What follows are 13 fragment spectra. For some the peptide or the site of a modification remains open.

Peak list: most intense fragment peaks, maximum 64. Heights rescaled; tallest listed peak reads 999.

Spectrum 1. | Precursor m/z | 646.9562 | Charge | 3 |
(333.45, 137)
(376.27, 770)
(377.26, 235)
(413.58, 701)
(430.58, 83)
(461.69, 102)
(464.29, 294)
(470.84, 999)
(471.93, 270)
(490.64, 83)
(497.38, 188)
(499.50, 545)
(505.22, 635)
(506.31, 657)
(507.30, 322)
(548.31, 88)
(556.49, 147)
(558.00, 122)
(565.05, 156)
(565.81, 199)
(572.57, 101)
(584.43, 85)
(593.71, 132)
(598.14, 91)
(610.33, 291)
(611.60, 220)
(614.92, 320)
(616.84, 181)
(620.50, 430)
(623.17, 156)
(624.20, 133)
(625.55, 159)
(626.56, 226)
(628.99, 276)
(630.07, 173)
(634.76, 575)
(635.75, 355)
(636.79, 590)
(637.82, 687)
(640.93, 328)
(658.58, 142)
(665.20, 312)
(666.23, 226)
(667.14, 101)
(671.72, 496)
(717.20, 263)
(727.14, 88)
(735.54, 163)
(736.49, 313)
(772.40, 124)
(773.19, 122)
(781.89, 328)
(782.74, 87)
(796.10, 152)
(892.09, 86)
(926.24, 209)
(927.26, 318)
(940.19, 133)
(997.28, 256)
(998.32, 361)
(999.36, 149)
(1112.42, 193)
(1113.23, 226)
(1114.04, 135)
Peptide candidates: none found

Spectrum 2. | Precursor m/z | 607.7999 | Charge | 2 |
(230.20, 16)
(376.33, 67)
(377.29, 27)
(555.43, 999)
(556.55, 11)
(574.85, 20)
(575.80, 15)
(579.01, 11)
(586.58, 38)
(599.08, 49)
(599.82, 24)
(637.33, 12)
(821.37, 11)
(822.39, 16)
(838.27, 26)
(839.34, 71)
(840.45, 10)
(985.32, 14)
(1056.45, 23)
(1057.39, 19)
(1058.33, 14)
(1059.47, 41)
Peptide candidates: unidentified

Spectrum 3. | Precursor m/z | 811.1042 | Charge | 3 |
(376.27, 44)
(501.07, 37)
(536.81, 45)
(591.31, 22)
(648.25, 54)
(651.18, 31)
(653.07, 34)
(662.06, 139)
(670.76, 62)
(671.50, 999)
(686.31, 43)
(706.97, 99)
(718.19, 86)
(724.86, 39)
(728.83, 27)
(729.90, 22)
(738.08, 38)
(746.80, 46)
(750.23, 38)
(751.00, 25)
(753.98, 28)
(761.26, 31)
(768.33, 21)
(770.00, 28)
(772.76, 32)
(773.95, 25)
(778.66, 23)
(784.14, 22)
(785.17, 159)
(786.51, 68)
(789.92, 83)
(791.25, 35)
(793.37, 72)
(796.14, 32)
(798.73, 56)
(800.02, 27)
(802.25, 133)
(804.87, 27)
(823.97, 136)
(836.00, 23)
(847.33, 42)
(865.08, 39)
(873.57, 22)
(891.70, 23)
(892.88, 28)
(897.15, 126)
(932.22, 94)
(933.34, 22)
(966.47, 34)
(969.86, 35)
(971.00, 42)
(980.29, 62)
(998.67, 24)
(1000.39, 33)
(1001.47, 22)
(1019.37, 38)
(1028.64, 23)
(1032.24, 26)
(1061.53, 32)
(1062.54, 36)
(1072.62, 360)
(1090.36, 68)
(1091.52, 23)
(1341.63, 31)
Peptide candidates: unidentified

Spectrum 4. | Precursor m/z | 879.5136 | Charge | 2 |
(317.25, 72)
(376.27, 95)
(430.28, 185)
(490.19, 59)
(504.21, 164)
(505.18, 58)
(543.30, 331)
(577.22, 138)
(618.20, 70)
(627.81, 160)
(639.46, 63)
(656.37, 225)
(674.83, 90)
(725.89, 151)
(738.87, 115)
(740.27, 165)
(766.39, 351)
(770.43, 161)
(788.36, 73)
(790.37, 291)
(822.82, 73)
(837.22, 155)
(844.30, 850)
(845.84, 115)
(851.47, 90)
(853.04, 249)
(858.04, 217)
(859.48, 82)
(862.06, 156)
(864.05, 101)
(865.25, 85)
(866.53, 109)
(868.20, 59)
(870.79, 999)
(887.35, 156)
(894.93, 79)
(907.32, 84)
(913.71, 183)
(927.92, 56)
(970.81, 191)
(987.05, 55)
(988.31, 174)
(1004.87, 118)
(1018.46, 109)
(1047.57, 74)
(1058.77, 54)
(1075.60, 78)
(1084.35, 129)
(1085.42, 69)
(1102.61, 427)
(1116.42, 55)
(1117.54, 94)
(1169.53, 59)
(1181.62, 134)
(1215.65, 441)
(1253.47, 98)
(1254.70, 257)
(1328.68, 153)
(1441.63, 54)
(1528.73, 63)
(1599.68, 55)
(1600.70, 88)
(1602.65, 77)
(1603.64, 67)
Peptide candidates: no peptide assigned

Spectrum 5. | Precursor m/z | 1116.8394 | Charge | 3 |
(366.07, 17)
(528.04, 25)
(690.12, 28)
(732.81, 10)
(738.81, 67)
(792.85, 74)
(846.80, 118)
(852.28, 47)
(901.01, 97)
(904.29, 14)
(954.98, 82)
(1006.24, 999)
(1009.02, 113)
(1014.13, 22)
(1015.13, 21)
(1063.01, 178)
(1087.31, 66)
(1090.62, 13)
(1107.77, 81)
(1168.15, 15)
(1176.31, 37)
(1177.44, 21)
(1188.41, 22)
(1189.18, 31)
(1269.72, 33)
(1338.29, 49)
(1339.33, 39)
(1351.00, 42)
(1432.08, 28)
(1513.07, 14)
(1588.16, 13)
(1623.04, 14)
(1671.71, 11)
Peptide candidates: unassigned

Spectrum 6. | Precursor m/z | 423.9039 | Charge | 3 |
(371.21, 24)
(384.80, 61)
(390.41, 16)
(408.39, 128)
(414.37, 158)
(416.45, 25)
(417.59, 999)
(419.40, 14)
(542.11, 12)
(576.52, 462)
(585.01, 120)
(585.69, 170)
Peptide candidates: no confident match

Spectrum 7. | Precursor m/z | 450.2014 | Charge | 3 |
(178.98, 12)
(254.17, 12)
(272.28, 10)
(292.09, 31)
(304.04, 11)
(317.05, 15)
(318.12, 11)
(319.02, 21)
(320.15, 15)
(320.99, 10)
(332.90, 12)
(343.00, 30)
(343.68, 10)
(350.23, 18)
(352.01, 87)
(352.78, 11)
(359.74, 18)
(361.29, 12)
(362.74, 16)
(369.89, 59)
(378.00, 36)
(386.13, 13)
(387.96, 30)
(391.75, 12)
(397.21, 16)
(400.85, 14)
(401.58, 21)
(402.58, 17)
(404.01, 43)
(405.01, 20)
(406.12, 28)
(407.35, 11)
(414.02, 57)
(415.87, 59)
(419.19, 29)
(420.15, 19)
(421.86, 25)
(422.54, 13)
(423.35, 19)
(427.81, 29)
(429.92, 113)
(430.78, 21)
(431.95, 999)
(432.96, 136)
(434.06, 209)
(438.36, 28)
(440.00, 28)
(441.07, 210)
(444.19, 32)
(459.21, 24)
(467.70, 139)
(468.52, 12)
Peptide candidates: no confident match

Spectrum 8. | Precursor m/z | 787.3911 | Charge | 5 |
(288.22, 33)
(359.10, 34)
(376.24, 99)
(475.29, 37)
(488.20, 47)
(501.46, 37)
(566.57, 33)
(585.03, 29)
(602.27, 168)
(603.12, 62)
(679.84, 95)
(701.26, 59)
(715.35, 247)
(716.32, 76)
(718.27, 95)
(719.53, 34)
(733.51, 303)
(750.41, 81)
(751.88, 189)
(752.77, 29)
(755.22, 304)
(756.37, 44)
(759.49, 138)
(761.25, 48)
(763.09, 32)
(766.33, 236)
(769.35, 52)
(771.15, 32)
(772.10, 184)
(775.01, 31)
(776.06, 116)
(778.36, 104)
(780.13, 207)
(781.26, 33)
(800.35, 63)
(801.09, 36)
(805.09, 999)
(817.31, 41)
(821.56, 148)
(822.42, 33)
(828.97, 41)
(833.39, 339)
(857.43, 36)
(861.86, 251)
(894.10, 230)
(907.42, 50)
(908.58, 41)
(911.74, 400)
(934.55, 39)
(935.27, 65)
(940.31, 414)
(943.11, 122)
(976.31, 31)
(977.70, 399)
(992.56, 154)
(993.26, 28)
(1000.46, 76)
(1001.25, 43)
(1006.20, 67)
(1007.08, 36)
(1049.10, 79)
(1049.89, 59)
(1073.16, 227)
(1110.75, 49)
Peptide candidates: no peptide assigned

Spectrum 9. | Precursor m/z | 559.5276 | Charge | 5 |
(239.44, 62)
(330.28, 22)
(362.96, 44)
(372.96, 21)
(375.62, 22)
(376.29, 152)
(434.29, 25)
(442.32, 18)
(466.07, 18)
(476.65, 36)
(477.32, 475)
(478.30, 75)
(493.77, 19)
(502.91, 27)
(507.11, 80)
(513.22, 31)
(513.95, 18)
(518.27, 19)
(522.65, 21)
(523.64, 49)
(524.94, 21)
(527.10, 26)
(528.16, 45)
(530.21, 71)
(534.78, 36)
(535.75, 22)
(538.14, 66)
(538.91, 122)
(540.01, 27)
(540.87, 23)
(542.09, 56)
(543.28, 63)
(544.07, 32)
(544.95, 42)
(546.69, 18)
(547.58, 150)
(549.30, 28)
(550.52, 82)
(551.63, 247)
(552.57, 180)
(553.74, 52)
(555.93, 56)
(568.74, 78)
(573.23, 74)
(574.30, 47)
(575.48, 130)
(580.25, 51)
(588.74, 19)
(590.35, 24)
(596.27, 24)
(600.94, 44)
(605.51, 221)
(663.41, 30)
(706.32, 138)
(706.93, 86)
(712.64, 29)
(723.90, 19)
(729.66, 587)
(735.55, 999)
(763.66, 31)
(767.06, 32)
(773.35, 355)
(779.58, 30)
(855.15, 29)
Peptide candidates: unidentified

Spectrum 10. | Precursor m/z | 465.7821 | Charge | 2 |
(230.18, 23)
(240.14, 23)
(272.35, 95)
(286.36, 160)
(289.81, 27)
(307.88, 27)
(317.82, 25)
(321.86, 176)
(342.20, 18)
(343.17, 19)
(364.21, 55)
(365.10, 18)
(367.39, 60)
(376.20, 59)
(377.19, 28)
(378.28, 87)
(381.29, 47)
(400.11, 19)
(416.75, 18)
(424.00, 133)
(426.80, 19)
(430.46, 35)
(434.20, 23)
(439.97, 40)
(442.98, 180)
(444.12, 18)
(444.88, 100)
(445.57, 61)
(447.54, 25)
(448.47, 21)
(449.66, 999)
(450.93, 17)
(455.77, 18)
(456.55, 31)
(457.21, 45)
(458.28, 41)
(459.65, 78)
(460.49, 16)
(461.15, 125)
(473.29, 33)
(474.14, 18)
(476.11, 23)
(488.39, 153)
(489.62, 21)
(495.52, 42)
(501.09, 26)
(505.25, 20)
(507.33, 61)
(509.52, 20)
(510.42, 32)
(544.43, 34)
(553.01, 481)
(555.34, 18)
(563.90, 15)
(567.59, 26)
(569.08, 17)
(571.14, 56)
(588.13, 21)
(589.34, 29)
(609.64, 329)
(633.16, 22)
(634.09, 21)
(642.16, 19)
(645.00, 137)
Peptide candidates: not identified

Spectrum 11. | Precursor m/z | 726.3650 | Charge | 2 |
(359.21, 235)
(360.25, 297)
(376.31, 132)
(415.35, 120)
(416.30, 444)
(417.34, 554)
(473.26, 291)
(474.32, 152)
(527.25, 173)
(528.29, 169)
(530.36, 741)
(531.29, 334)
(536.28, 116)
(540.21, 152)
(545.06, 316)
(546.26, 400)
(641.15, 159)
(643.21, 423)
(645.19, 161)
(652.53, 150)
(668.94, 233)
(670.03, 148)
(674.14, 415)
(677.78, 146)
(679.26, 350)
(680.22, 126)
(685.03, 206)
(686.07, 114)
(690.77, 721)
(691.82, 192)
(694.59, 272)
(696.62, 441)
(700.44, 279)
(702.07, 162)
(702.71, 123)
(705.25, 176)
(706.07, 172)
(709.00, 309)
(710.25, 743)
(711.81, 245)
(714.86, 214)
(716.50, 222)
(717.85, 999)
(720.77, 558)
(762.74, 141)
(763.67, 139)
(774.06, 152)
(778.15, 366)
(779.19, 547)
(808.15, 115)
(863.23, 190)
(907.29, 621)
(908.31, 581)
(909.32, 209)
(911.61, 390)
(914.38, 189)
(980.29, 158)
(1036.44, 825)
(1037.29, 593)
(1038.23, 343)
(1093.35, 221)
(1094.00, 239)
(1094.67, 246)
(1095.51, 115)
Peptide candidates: none found

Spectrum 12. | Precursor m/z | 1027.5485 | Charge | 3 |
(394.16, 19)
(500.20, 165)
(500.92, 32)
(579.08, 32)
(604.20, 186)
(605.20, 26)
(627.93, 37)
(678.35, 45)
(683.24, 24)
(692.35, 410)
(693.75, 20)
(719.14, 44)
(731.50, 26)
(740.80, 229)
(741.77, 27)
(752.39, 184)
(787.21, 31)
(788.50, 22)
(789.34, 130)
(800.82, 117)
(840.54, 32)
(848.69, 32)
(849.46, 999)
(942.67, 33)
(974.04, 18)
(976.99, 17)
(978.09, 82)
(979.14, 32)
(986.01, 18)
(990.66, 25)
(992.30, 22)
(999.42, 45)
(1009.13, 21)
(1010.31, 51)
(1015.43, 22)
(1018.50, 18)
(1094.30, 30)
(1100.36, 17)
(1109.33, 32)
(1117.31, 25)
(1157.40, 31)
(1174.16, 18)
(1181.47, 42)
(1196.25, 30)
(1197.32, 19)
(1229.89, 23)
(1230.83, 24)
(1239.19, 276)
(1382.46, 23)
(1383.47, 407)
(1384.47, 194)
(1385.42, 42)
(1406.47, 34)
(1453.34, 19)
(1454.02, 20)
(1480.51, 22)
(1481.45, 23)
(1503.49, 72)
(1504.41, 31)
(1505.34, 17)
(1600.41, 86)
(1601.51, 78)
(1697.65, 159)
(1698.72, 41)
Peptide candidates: no peptide assigned

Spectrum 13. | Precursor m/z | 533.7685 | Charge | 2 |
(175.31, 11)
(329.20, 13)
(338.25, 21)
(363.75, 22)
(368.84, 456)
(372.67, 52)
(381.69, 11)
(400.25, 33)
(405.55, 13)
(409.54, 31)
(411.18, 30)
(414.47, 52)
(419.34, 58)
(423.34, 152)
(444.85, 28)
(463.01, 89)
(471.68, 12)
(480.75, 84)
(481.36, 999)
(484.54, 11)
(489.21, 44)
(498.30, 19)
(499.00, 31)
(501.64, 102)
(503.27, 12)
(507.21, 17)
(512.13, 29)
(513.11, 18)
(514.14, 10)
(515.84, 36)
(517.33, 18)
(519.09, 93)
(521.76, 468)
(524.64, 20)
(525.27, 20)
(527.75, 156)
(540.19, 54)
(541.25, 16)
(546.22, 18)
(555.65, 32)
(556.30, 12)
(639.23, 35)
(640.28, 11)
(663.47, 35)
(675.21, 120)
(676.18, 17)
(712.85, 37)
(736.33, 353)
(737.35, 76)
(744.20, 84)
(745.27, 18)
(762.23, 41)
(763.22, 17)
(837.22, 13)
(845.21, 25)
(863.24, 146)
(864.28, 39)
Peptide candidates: no confident match

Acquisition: Sample origin: Mus musculus. The protease used was trypsin. Fragmentation type: CID. Fragment masses are of low resolution, good to about 0.5 m/z.